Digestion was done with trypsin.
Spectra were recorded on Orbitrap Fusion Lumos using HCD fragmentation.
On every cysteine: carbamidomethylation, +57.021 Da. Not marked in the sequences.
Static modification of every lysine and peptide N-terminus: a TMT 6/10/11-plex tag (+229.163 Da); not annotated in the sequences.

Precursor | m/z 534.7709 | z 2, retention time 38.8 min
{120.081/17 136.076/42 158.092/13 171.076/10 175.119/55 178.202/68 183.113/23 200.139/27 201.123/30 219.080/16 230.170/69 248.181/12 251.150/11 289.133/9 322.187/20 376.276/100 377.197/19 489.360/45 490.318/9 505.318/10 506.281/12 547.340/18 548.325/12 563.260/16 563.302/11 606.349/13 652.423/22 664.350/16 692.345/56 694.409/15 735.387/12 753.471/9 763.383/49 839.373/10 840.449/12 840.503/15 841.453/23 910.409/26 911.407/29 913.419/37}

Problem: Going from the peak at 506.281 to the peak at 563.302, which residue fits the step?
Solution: Spacing 57.021 -> glycine (G), residue mass 57.021.

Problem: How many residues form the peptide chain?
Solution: 7 residues long.

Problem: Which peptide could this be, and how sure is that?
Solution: FEGEAMR
Est. probability: 98%

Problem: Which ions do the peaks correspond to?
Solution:
y1	175.119
y3	377.197
y5	563.260
b2	506.281
b3	563.302
b4	692.345
b5	763.383
y1-17	158.092
y2-17	289.133
a4	664.350
a5	735.387
F immonium	120.081
intact tag	230.170

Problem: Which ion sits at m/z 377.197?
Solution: The ion y3 gives the peak at m/z 377.197; it corresponds to the last 3 residues (AMR), charge 1+.

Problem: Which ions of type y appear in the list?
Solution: y1, y3 and y5.